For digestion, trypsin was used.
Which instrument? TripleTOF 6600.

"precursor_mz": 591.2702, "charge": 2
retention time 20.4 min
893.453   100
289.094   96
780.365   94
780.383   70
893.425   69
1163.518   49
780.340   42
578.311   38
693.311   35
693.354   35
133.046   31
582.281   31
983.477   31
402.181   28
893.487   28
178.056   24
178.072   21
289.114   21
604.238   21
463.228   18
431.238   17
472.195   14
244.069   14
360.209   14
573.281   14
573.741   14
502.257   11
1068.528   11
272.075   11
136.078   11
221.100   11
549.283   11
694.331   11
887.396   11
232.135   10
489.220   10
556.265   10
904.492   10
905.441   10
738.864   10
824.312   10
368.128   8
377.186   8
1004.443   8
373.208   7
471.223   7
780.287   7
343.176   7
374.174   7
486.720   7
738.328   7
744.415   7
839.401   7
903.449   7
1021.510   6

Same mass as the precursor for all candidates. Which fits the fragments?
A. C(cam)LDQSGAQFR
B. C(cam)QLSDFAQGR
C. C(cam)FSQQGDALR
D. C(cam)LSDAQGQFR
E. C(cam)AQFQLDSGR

The answer is C(cam)QLSDFAQGR, option B. Counting the matched b and y ions gives 3 for A, 9 for B, 1 for C, 1 for D and 1 for E.

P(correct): 0.99
Marked peaks: b2 = 289.094, y3-NH3 = 343.176, b3 = 402.181, y4 = 431.238, b4-NH3 = 472.195, b4 = 489.220, y9-H2O(2+) = 502.257, y5 = 578.311, b5 = 604.238, y7 = 780.365, y8 = 893.453, y9 = 1021.510